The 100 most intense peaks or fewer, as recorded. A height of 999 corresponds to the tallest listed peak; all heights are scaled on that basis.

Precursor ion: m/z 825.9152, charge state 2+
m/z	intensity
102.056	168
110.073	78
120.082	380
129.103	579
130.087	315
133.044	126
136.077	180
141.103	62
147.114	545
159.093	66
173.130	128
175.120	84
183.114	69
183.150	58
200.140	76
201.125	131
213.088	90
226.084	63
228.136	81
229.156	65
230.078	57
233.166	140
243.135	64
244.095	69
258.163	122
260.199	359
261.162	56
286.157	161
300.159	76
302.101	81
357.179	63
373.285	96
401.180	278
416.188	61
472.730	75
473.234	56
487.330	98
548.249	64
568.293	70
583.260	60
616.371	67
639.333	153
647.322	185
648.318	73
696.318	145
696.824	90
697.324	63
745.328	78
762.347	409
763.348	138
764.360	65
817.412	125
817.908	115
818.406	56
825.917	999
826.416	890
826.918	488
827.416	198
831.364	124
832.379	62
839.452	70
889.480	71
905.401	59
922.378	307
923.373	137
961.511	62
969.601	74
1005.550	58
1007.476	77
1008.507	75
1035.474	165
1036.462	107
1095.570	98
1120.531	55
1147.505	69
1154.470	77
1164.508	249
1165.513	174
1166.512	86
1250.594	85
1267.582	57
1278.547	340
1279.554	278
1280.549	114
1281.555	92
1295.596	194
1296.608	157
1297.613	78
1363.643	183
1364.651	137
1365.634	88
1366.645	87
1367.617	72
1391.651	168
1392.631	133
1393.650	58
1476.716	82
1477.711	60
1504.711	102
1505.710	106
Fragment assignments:
147.114	y1
260.199	y2
373.285	y3
487.330	y4
616.371	y5
889.480	y7
286.157	b2
401.180	b3
548.249	b4
647.322	b5
762.347	b6
922.378	b7
1035.474	b8
1164.508	b9
1278.547	b10
1391.651	b11
696.318	b11++
1504.711	b12
129.103	y1-H2O
130.087	y1-NH3
1476.716	y12-H2O
745.328	b6-NH3
1007.476	a8
1363.643	a11
817.412	precursor-NH3++
825.917	precursor++
200.140	int. NL-CO
226.084	int. EN-H2O
228.136	int. NL
243.135	int. IE
244.095	int. EN
357.179	int. IEN
102.056	immonium E
120.082	immonium F
133.044	immonium C(cam)
696.824	b11++ isotope
697.324	b11++ 2nd isotope
763.348	b6 isotope
817.908	precursor-NH3++ isotope
818.406	precursor-NH3++ 2nd isotope
826.416	precursor++ isotope
826.918	precursor++ 2nd isotope
827.416	precursor++ 3rd isotope
923.373	b7 isotope
1165.513	b9 isotope
1166.512	b9 2nd isotope
1279.554	b10 isotope
1280.549	b10 2nd isotope
1281.555	b10 3rd isotope
1364.651	a11 isotope
1477.711	y12-H2O isotope
1505.710	b12 isotope
Peptide matches:
  REDFVDC(+57.02)IENLLK [99%]
PTMs: carbamidomethylation on C7; Formula: C71H115N19O24S; Precursor error: +4.6 ppm; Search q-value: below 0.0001; Measured neutral mass: 1649.816 Da; Order taken from the database: R1-E2

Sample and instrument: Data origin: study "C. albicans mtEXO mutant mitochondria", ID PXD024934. Sample: Candida albicans. Sample details: material: isolated mitochondria; extract: FASP trypsin digest. The digesting enzyme was trypsin. Which instrument and fragmentation? LTQ Orbitrap Elite and HCD.